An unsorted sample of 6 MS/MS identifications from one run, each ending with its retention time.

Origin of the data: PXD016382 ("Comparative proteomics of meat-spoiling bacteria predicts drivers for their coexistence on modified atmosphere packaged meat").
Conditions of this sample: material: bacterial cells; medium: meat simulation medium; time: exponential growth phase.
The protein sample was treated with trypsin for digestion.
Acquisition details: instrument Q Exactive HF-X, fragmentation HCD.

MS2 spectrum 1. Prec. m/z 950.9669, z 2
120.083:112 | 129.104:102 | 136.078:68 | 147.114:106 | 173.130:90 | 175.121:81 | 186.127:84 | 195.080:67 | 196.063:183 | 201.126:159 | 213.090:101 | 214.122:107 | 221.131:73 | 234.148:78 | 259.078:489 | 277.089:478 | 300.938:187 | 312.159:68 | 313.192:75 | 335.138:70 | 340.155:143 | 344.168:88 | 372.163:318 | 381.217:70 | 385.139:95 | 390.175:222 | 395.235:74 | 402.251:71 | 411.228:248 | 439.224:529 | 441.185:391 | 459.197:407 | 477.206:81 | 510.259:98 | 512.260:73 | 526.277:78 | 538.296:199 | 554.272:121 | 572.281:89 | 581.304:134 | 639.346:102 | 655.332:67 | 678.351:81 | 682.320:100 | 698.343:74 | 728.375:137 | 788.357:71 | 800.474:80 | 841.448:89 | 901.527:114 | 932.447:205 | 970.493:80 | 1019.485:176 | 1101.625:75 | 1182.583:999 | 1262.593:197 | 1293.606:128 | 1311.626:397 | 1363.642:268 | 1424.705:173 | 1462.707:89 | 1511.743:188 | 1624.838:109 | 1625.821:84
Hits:
#1 EM[Oxidation]LSIEPDELFADTFK, 90%
Ions assigned: 120.083 is immonium F, 129.104 is y1-H2O, 147.114 is y1, 173.130 is internal LS-CO, 201.126 is internal LS, 213.090 is b2-CH4SO, 259.078 is b2-H2O, 277.089 is b2, 372.163 is b3-H2O, 390.175 is b3, 395.235 is y3, 459.197 is b4-H2O, 477.206 is b4, 510.259 is y4, 572.281 is b5-H2O, 581.304 is y5, 728.375 is y6, 841.448 is y7, 970.493 is y8, 1182.583 is y10, 1293.606 is y11-H2O, 1311.626 is y11, 1424.705 is y12, 1511.743 is y13, 1624.838 is y14
Retention time: 62.1 min

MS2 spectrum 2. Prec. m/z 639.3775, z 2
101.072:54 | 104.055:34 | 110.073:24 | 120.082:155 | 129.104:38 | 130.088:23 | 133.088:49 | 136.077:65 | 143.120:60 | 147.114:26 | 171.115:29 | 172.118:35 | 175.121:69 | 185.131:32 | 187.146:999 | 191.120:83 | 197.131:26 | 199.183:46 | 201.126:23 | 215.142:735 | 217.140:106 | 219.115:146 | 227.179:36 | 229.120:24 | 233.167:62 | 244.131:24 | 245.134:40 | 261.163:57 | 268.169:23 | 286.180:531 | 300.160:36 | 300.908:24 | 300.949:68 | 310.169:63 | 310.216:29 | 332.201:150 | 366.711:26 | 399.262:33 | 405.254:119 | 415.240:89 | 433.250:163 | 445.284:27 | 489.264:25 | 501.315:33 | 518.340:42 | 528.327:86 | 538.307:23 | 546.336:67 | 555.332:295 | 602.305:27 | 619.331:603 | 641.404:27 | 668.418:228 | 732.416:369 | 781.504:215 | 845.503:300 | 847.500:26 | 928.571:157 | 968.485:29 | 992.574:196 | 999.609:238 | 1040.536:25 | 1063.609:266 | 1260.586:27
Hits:
#1 TLAFILPM[Oxidation]LSR, 99%
Ions assigned: 104.055 is immonium M, 120.082 is immonium F, 175.121 is y1, 185.131 is internal LA, 187.146 is a2, 191.120 is internal AF-CO, 197.131 is b2-H2O, 199.183 is internal IL-CO, 201.126 is internal LS, 215.142 is b2, 219.115 is internal AF, 227.179 is internal IL, 233.167 is internal FI-CO, 261.163 is internal FI, 268.169 is b3-H2O, 286.180 is b3, 310.169 is y5^2, 332.201 is internal LAF, 366.711 is y6^2, 405.254 is a4, 415.240 is b4-H2O, 433.250 is b4, 445.284 is internal LAFI, 518.340 is a5, 528.327 is b5-H2O, 546.336 is b5, 555.332 is y5-CH4SO, 602.305 is y5-NH3, 619.331 is y5, 641.404 is b6-H2O, 668.418 is y6-CH4SO, 732.416 is y6, 781.504 is y7-CH4SO, 845.503 is y7, 928.571 is y8-CH4SO, 992.574 is y8, 999.609 is y9-CH4SO, 1063.609 is y9
Retention time: 60.6 min

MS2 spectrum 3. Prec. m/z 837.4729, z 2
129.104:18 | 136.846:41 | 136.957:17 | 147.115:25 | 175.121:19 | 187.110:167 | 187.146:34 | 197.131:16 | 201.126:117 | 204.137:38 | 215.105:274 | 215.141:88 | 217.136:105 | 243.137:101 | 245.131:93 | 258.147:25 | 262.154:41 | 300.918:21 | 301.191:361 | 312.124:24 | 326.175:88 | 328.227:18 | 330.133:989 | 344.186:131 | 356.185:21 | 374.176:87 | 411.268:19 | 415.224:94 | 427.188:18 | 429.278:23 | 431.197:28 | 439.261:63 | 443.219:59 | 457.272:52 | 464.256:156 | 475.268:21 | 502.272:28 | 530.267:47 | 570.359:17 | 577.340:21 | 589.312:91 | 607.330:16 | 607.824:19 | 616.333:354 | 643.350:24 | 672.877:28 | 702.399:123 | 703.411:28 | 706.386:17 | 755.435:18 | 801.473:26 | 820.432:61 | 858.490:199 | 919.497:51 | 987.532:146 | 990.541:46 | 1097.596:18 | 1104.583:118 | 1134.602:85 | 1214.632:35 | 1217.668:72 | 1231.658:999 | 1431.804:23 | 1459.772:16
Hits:
#1 IETLLNAVNEIYPGK, 99%
Ions assigned: 129.104 is y1-H2O, 147.115 is y1, 187.110 is y2-NH3, 204.137 is y2, 215.141 is a2, 243.137 is b2, 301.191 is y3, 326.175 is b3-H2O, 328.227 is internal TLL, 344.186 is b3, 429.278 is a4, 439.261 is b4-H2O, 457.272 is b4, 464.256 is y4, 570.359 is b5, 577.340 is y5, 706.386 is y6, 755.435 is b7, 820.432 is y7, 919.497 is y8, 990.541 is y9, 1097.596 is b10, 1104.583 is y10, 1217.668 is y11, 1431.804 is y13
Looks chimeric with: DVDIPFEGVINNVSR, 2+, precursor 837.44. Ions: 175.121 is y1, 215.105 is b2, 262.154 is y2, 330.133 is b3, 443.219 is b4, 475.268 is y4, 589.312 is y5, 702.399 is y6, 801.473 is y7, 858.490 is y8, 987.532 is y9, 1134.602 is y10, 1231.658 is y11, 1459.772 is y13
Retention time: 59.4 min

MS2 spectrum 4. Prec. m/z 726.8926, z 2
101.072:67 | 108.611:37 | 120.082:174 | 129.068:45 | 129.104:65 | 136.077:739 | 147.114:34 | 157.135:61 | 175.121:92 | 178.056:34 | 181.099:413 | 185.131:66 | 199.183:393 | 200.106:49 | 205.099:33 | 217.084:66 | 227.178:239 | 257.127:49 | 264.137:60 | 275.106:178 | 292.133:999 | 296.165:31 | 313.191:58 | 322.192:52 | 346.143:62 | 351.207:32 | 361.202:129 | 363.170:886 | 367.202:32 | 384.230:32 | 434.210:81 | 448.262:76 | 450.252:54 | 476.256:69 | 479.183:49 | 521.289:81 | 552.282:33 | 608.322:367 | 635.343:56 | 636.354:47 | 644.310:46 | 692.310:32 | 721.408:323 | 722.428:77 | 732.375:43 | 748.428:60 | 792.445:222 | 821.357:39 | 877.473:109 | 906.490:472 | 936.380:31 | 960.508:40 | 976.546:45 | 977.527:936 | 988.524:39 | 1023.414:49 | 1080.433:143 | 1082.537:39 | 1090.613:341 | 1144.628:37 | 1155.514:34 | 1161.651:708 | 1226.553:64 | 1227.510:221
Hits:
#1 YQAIANAISAQFR, 99%
Ions assigned: 101.072 is immonium Q, 120.082 is immonium F, 136.077 is immonium Y, 157.135 is internal AI-CO, 175.121 is y1, 185.131 is internal AI, 200.106 is internal QA, 257.127 is internal ANA, 264.137 is a2, 275.106 is b2-NH3, 292.133 is b2, 313.191 is internal QAI, 322.192 is y2, 346.143 is b3-NH3, 363.170 is b3, 384.230 is internal QAIA, 434.210 is internal SAQF, 448.262 is a4, 450.252 is y3, 476.256 is b4, 521.289 is y4, 608.322 is y5, 636.354 is y12-H2O^2, 644.310 is b6-NH3, 721.408 is y6, 732.375 is b7, 792.445 is y7, 906.490 is y8, 960.508 is y9-NH3, 977.527 is y9, 1090.613 is y10, 1144.628 is y11-NH3, 1161.651 is y11
Looks chimeric with: LIFGSDEESDWR, 2+, precursor 727.34. Ions: 227.178 is b2, 361.202 is y2, 692.310 is y5, 821.357 is y6, 936.380 is y7, 1023.414 is y8, 1080.433 is y9, 1227.510 is y10
Retention time: 51.0 min

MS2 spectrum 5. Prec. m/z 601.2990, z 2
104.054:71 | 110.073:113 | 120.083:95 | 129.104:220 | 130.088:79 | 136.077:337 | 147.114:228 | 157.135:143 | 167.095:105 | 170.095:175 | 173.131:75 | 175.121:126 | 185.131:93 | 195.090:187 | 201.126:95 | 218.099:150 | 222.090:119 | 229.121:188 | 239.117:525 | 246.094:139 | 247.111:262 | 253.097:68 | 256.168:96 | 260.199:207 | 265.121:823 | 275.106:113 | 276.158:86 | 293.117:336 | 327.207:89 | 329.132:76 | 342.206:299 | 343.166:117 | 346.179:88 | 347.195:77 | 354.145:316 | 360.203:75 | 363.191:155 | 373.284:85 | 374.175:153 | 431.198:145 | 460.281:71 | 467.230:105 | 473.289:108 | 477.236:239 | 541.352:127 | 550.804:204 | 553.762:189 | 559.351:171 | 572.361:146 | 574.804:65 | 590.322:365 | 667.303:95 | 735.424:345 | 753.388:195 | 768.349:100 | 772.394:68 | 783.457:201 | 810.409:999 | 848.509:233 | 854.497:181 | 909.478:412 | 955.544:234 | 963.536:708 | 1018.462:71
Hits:
#1 EYVGYLNSEK, 99%
Ions assigned: 129.104 is y1-H2O, 130.088 is y1-NH3, 136.077 is immonium Y, 147.114 is y1, 265.121 is a2, 275.106 is b2-H2O, 276.158 is y2, 293.117 is b2, 363.191 is y3, 374.175 is b3-H2O, 431.198 is b4-H2O, 477.236 is y4, 590.322 is y5, 753.388 is y6, 810.409 is y7, 909.478 is y8
Looks chimeric with: THDIYVIGGAR, 2+, precursor 601.33. Ions: 175.121 is y1, 239.117 is b2, 354.145 is b3, 360.203 is y4, 467.230 is b4, 473.289 is y5, 572.361 is y6, 735.424 is y7, 848.509 is y8, 963.536 is y9
Retention time: 38.1 min

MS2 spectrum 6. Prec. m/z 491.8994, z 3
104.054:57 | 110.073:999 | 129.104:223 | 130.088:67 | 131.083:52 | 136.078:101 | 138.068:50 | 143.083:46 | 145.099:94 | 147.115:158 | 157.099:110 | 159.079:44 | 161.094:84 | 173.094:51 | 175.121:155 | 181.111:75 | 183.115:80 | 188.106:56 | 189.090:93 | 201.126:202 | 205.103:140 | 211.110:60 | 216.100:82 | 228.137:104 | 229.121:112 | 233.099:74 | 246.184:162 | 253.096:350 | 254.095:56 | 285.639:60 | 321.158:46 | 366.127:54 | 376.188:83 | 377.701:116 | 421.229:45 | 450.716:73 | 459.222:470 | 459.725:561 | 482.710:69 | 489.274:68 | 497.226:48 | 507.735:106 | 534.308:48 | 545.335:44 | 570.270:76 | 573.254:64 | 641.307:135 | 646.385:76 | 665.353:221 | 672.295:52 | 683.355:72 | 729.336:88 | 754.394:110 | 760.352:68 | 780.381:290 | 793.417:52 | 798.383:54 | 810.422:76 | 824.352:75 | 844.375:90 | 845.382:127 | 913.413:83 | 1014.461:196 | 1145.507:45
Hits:
#1 INTMTDDGHLNDK, 99%
Ions assigned: 104.054 is immonium M, 110.073 is immonium H, 129.104 is y1-H2O, 130.088 is y1-NH3, 147.115 is y1, 211.110 is b2-NH3, 228.137 is b2, 376.188 is y3, 489.274 is y4, 507.735 is y9^2, 573.254 is y10^2, 672.295 is y12-NH3^2, 683.355 is y6, 780.381 is y7-H2O, 798.383 is y7, 913.413 is y8, 1014.461 is y9, 1145.507 is y10
Retention time: 30.0 min